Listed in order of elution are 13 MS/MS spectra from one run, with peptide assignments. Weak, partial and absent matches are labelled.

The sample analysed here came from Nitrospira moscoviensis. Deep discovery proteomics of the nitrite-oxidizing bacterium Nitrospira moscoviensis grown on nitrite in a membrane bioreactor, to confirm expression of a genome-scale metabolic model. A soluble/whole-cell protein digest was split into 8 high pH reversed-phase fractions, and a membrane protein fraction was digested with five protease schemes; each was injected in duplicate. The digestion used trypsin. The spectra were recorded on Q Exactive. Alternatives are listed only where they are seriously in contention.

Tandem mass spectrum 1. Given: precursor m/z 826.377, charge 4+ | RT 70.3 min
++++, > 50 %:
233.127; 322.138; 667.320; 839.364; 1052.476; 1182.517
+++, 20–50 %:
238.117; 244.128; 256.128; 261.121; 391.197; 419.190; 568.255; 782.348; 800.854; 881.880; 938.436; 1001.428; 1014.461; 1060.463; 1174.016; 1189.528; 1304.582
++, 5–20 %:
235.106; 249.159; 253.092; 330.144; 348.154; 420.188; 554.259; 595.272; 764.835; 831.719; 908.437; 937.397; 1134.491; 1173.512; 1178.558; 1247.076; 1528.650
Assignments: 568.255 (y4) | 667.320 (y5 +V) | 782.348 (y6 +D) | 839.364 (y7 +G) | 420.188 (y7 2+) | 938.436 (y8 +V) | 1052.476 (y9 +N) | 1189.528 (y10 +H) | 595.272 (y10 2+) | 1528.650 (y13 +SHD) | 764.835 (y13 2+) | 881.880 (y15 2+ +YA) | 1060.463 (y18 2+ +TQQ) | 1014.461 (y26 3+) | 261.121 (b2 +YP) | 348.154 (b3 +S) | 419.190 (b4 +A) | 937.397 (y16-NH3 2+) | 1001.428 (y17-NH3 2+) | 330.144 (b3-H2O) | 1174.016 (b20-NH3 2+) | 233.127 (a2) | 391.197 (a4) | 235.106 (int. AY) | 238.117 (int. PSA-H2O) | 244.128 (int. DK) | 253.092 (int. HD) | 256.128 (int. PSA) | 322.138 (int. SAY)
First choice: YPSAYLDKPFTQQYASHDHNVGDVMFDR picked at isotope +1
Match confidence: 99%
Intensity explained: 78%
Cleavages seen: 13 of 27
Species: Nitrospira moscoviensis

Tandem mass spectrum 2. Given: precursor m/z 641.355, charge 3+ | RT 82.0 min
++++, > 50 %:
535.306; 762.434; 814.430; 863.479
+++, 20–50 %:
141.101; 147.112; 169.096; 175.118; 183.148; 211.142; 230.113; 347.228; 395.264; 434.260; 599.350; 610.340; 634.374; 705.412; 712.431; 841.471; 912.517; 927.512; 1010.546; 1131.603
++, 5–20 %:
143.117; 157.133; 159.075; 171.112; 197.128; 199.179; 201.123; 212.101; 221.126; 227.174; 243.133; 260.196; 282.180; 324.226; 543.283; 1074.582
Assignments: 147.112 (y1 +K) | 260.196 (y2 +L) | 347.228 (y3 +S) | 434.260 (y4 +S) | 535.306 (y5 +T) | 634.374 (y6 +V) | 705.412 (y7 +A) | 762.434 (y8 +G) | 863.479 (y9 +T) | 1010.546 (y10 +F) | 599.350 (b7) | 712.431 (b8 +L) | 841.471 (b9 +E) | 912.517 (b10 +A) | 211.142 (b2-NH3) | 282.180 (b3-NH3) | 141.101 (b3-H2O 2+) | 143.117 (int. VA-CO) | 159.075 (int. GT) | 171.112 (int. VA) | 201.123 (int. VT) | 212.101 (int. AGT-H2O) | 230.113 (int. AGT) | 243.133 (int. LE)
First choice: KVAAGTALEAFTGAVTSSLK
Match confidence: 99%
Intensity explained: 67%
Cleavages seen: 13 of 19
Species: Nitrospira moscoviensis
Cleavage: one end was not made by the enzyme

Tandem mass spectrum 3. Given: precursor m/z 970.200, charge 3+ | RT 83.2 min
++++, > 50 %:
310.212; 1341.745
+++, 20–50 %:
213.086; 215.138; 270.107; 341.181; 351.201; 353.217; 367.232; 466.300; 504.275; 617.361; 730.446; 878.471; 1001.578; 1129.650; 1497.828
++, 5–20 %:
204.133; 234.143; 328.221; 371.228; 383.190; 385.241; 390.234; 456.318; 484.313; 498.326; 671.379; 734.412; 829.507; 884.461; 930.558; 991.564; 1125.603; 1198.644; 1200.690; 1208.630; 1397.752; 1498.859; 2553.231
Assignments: 234.143 (y2 +SK) | 390.234 (y4 +GV) | 504.275 (y5 +N) | 617.361 (y6 +I) | 730.446 (y7 +I) | 829.507 (y8 +V) | 930.558 (y9 +T) | 1129.650 (y11 +AQ) | 1200.690 (y12 +A) | 884.461 (b9) | 1125.603 (b12 +GIA) | 1397.752 (y14-NH3) | 1208.630 (b13-H2O) | 270.107 (int. GPD) | 383.190 (int. LGPD)
First choice: VVYGGATHVGIATLGPDVAAQTVIINGVSK picked at isotope +1
Match confidence: 90%
Intensity explained: 29%
Cleavages seen: 11 of 29
Species: Nitrospira moscoviensis

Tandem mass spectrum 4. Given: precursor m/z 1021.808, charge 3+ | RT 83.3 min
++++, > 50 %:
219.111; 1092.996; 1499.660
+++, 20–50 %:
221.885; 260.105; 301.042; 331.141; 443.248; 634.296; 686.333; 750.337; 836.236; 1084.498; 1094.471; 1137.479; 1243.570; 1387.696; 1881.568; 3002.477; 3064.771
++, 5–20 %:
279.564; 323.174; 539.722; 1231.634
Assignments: 1499.660 (y12) | 750.337 (y12 2+) | 1092.996 (y19 2+) | 1243.570 (y22 2+ +GML) | 219.111 (b2 +FA) | 634.296 (b6) | 260.105 (int. MQ) | 331.141 (int. AMQ)
First choice: FAMQVGMLPLTGTTDPQHMKEDLEC(+57.02)GR picked at isotope +1
Match confidence: 60%

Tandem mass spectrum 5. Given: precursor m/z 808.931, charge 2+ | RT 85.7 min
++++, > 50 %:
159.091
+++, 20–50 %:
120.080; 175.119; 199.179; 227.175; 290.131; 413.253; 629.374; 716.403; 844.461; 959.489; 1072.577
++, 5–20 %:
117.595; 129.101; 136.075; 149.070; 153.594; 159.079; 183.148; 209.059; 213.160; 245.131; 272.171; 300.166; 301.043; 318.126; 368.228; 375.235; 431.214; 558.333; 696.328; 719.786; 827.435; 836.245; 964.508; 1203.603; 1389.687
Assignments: 175.119 (y1 +R) | 558.333 (y5) | 629.374 (y6 +A) | 716.403 (y7 +S) | 844.461 (y8 +Q) | 959.489 (y9 +D) | 1072.577 (y10 +L) | 1203.603 (y11 +M) | 1389.687 (y12 +W) | 227.175 (b2 +LI) | 413.253 (b3 +W) | 827.435 (y8-NH3) | 199.179 (a2) | 245.131 (int. ML) | 290.131 (int. WM-CO) | 318.126 (int. WM) | 159.091 (immonium W)
First choice: LIWMLDQSAAAQLR picked at isotope +1
Match confidence: 99%
Intensity explained: 71%
Cleavages seen: 9 of 13
Species: Nitrospira moscoviensis

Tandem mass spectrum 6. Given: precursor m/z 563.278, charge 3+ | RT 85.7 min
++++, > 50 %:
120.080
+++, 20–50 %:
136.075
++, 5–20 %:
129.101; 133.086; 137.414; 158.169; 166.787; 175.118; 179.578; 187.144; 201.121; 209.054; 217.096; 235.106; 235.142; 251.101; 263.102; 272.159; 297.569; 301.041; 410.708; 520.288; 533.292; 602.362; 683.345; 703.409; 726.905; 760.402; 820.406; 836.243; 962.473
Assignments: 175.118 (y1 +R) | 520.288 (y4 +TPF) | 683.345 (y5 +Y) | 820.406 (y6 +H) | 410.708 (y6 2+) | 962.473 (y8 +AA) | 263.102 (b2 +FD) | 235.106 (a2) | 201.121 (int. SL) | 272.159 (int. SLA) | 120.080 (immonium F) | 136.075 (immonium Y)
First choice: FDYVSLAAHYTPFR picked at isotope +1
Match confidence: 90%
Intensity explained: 61%
Cleavages seen: 6 of 13
Species: Nitrospira moscoviensis

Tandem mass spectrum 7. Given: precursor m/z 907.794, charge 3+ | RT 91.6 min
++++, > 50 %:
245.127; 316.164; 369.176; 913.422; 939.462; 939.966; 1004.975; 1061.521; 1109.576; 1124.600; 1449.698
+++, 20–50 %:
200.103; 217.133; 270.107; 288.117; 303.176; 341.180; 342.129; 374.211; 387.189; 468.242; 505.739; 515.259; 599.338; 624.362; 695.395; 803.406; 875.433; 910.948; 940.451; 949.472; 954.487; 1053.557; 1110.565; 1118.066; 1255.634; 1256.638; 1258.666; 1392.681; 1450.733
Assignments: 303.176 (y3 +GAR) | 374.211 (y4 +A) | 624.362 (y6 +HL) | 695.395 (y7 +A) | 954.487 (y9 +QM) | 1053.557 (y10 +V) | 1124.600 (y11 +A) | 1255.634 (y12 +M) | 1392.681 (y13 +H) | 1449.698 (y14 +G) | 803.406 (y16 2+ +GV) | 875.433 (y18 2+ +GS) | 910.948 (y19 2+ +A) | 939.462 (y20 2+ +G) | 1004.975 (y21 2+ +M) | 1061.521 (y22 2+ +I) | 1118.066 (y23 2+ +L) | 387.189 (b4) | 599.338 (b6 +VL) | 369.176 (b4-H2O) | 468.242 (b5-H2O) | 200.103 (int. AGA) | 270.107 (int. GET-H2O) | 288.117 (int. GET) | 939.966 (y20 2+ 13C) | 1256.638 (y12 13C)
First choice: VGETVLIMGAGSGVGHMAVQMAHLAGAR picked at isotope +1
Match confidence: 99%
Intensity explained: 65%
Cleavages seen: 18 of 27
Species: Nitrospira moscoviensis

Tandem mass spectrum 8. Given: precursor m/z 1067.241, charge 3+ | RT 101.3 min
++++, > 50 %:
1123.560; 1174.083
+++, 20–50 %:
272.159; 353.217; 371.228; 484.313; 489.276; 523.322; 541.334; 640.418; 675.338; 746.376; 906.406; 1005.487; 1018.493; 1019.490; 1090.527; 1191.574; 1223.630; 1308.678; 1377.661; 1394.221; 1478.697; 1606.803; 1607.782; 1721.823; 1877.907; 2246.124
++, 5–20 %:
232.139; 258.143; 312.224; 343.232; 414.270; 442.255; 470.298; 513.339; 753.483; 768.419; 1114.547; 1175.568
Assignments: 232.139 (y2 +GR) | 489.276 (y5 +SGI) | 675.338 (y7 +GE) | 746.376 (y8 +A) | 906.406 (y9 +C(+57.02)) | 1019.490 (y10 +L) | 1090.527 (y11 +A) | 1191.574 (y12 +T) | 1377.661 (y13 +W) | 1478.697 (y14 +T) | 1606.803 (y15 +K) | 1721.823 (y16 +D) | 1877.907 (y18 +GV) | 1018.493 (y20 2+ +GT) | 2246.124 (y22 +PL) | 1123.560 (y22 2+) | 1174.083 (y23 2+ +T) | 1308.678 (y26 2+ +GLV) | 312.224 (b3 +IVV) | 470.298 (b5 +TG) | 753.483 (b8 +LGL) | 1114.547 (y22-H2O 2+) | 258.143 (int. VTG) | 272.159 (int. TGL) | 371.228 (int. VTGL)
First choice: IVVTGLGLVTPLGTGVDKTWTALC(+57.02)AGESGIGR picked at isotope +1
Match confidence: 99%
Intensity explained: 72%
Cleavages seen: 20 of 31
Species: Nitrospira moscoviensis

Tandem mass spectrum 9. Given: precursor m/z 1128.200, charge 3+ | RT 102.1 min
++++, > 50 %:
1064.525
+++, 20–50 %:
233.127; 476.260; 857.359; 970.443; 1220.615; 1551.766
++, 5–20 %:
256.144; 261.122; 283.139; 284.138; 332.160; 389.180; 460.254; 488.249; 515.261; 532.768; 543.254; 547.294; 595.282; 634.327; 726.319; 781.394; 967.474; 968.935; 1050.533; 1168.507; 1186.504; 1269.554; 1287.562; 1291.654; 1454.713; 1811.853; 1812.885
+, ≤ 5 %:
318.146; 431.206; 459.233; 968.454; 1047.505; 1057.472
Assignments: 476.260 (y4) | 547.294 (y5 +A) | 634.327 (y6 +S) | 781.394 (y7 +F) | 967.474 (y8 +W) | 1064.525 (y9 +P) | 532.768 (y9 2+) | 1220.615 (y11 +GV) | 1291.654 (y12 +A) | 1454.713 (y13 +Y) | 1551.766 (y14 +P) | 1047.505 (y19 2+) | 595.282 (b6) | 726.319 (b7 +M) | 857.359 (b8 +M) | 970.443 (b9 +I) | 1057.472 (b10 +S) | 1186.504 (b11 +E) | 1287.562 (b12 +T) | 459.233 (y4-NH3) | 1168.507 (b11-H2O) | 1269.554 (b12-H2O) | 233.127 (int. PY-CO) | 256.144 (int. PW-CO) | 261.122 (int. PY) | 283.139 (int. PQG) | 284.138 (int. PW) | 318.146 (int. GPY) | 332.160 (int. MIS) | 389.180 (int. PYAG) | 431.206 (int. PWF) | 488.249 (int. PYAGV) | 543.254 (int. PQGPY)
First choice: SAADLHMMISETPQGPYPYAGVPWFSAPFGR picked at isotope +2
Match confidence: 99%
Intensity explained: 90%
Cleavages seen: 17 of 30
Species: Nitrospira moscoviensis

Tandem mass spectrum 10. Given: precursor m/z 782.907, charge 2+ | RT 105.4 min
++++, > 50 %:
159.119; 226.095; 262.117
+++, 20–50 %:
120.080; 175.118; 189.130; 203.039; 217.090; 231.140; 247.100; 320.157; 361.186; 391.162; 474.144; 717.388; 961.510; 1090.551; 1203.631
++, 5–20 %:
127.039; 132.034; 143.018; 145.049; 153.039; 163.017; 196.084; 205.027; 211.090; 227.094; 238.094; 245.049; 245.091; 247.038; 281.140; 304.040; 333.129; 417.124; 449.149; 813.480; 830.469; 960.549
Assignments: 175.118 (y1 +R) | 717.388 (y7) | 830.469 (y8 +I) | 961.510 (y9 +M) | 1090.551 (y10 +E) | 262.117 (b2 +FN) | 361.186 (b3 +V) | 1203.631 (b11) | 245.091 (b2-NH3) | 120.080 (immonium F)
First choice: FNVLEMIGSLVADR picked at isotope +1
Match confidence: 90%
Intensity explained: 37%
Cleavages seen: 8 of 13
Species: Nitrospira moscoviensis

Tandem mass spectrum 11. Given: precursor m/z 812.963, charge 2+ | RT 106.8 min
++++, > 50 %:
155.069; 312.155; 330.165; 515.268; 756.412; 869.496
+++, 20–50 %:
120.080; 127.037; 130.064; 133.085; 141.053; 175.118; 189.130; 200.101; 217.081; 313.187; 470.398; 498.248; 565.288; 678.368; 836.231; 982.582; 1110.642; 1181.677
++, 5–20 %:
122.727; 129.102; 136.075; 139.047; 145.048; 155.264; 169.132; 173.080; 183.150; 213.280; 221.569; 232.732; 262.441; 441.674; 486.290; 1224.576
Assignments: 175.118 (y1 +R) | 515.268 (y4 +PGW) | 756.412 (y7 +GAL) | 869.496 (y8 +L) | 982.582 (y9 +I) | 1110.642 (y10 +Q) | 1181.677 (y11 +A) | 217.081 (b2 +DT) | 330.165 (b3 +L) | 498.248 (y4-NH3) | 312.155 (b3-H2O) | 200.101 (int. AQ) | 313.187 (int. LAQ)
First choice: DTLLAQILGALPGWR picked at isotope +1
Match confidence: 99%
Intensity explained: 54%
Cleavages seen: 9 of 14
Species: Nitrospira moscoviensis

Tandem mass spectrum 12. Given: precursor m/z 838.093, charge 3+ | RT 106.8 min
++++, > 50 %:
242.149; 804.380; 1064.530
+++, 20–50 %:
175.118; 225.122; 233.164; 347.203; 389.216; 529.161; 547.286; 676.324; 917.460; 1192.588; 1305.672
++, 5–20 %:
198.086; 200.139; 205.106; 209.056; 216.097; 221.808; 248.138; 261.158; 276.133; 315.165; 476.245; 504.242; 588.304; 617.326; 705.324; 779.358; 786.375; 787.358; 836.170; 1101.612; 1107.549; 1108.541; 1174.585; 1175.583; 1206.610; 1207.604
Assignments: 175.118 (y1 +R) | 347.203 (y3 +TA) | 476.245 (y4 +E) | 547.286 (y5 +A) | 676.324 (y6 +E) | 804.380 (y7 +Q) | 917.460 (y8 +I) | 1064.530 (y9 +F) | 1192.588 (y10 +Q) | 1305.672 (y11 +I) | 242.149 (b2 +LQ) | 389.216 (b3 +F) | 617.326 (b5 +ID) | 1107.549 (b9) | 1206.610 (b10 +V) | 786.375 (y7-H2O) | 787.358 (y7-NH3) | 1174.585 (y10-H2O) | 225.122 (b2-NH3) | 198.086 (int. QS-H2O) | 216.097 (int. QS) | 233.164 (int. FI-CO) | 248.138 (int. QF-CO) | 261.158 (int. FI) | 276.133 (int. QF) | 315.165 (int. SQV) | 504.242 (int. QFID) | 1175.583 (y10-H2O 13C) | 1207.604 (b10 13C)
First choice: LQFIDFQSQVIQFIQEAETAR picked at isotope +1
Match confidence: 50%
Close rivals: LQFIDFQSQ(+0.98)VIQFIQEAETAR (20%); LQFIDFQ(+0.98)SQVIQFIQEAETAR (20%)
Species: Nitrospira moscoviensis

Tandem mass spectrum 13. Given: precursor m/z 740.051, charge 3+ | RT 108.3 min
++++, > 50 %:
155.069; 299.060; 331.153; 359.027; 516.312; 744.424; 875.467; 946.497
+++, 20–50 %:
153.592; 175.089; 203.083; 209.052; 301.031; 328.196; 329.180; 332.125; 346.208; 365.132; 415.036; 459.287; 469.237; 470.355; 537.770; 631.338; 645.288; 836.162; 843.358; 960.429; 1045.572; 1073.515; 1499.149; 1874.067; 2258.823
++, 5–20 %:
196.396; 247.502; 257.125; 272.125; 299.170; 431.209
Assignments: 346.208 (y3 +QAK) | 459.287 (y4 +L) | 516.312 (y5 +G) | 631.338 (y6 +D) | 744.424 (y7 +L) | 875.467 (y8 +M) | 946.497 (y9 +A) | 1045.572 (y10 +V) | 203.083 (b2 +MA) | 332.125 (b3 +E) | 645.288 (b6 +AEL) | 960.429 (b9 +VSE) | 1073.515 (b10 +L) | 328.196 (y3-H2O) | 329.180 (y3-NH3) | 175.089 (a2) | 272.125 (int. AEA) | 299.170 (int. GLQ)
First choice: MAEAELVSELVVAMLDGLQAK picked at isotope +1
Match confidence: 99%
Intensity explained: 49%
Cleavages seen: 13 of 20
Species: Nitrospira moscoviensis